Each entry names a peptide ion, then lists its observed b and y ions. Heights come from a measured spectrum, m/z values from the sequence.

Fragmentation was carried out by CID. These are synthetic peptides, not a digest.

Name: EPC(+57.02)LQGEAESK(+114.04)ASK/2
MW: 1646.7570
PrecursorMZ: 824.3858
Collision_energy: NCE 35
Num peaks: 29
234.145 3 y2
305.182 11 y3
387.133 2 b3
482.241 24 y8^2
500.217 5 b4
547.320 11 y4
574.781 2 y10^2
628.276 7 b5
631.323 2 y11^2
634.352 39 y5
685.297 1 b6
707.817 1 b12^2
711.338 39 y12^2
751.333 3 b13^2
759.865 16 y13^2
763.394 24 y6
814.340 2 b7
834.432 44 y7
885.377 2 b8
963.474 14 y8
1014.420 5 b9
1020.496 100 y9
1101.452 2 b10
1148.554 25 y10
1261.638 5 y11
1343.590 1 b11
1414.627 2 b12
1421.669 1 y12
1501.659 2 b13

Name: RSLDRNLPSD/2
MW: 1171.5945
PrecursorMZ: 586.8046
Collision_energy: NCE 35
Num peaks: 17
314.680 9 b5^2
318.130 27 y3
357.224 9 b3
371.701 30 b6^2
428.243 39 b7^2
431.214 6 y4
472.251 100 b4
476.770 9 b8^2
508.754 6 y9^2
520.286 42 b9^2
545.257 6 y5
628.353 6 b5
701.358 88 y6
742.395 3 b6
816.385 9 y7
929.469 6 y8
1016.501 21 y9

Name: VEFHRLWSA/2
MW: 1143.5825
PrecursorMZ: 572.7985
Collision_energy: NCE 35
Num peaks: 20
177.087 2 y2
229.118 15 b2
257.126 3 b4^2
363.166 6 y3
376.187 3 b3
385.209 7 y6^2
391.719 4 b6^2
458.743 100 y7^2
476.250 3 y4
484.759 73 b7^2
513.246 9 b4
523.264 13 y8^2
528.275 73 b8^2
632.352 22 y5
669.347 12 b5
769.410 23 y6
782.431 23 b6
916.479 28 y7
968.510 10 b7
1045.521 1 y8